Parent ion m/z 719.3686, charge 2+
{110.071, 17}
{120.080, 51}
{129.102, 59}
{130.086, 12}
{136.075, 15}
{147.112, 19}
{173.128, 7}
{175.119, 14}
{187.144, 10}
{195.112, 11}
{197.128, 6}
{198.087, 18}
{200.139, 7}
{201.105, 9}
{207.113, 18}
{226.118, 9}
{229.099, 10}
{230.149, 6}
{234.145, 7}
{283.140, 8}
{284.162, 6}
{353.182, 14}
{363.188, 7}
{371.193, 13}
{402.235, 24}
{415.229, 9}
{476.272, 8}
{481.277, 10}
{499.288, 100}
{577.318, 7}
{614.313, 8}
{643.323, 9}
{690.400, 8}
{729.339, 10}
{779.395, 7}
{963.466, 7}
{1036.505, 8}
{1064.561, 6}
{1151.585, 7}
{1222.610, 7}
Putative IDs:
  GSAASTC(cam)ILTIESK | confident
PTMs: carbamidomethylation on C7
Calculated monoisotopic mass: 1436.7181 Da
Error: +3.2 ppm
Intensity explained: 27%
Backbone bonds with an ion: 8 of 13
Protein's organism: Homo sapiens
Observed mass: 1436.723 Da
Ions assigned:
129.102	y1-H2O+
130.086	y1-NH3+
147.112	y1+
198.087	b3-H2O+
234.145	y2+
363.188	y3+
476.272	y4+
577.318	y5+
690.400	y6+
1064.561	y9+
1151.585	y10+

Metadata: The biological source of the sample is Homo sapiens. Experimental condition: strain: HEK293T; material: cells; genotype: control vector; treatment: control (empty vector); extract: anti-Flag immunoprecipitation. enzyme=trypsin. For these measurements the instrument was Orbitrap Fusion Lumos and fragmentation was done by HCD.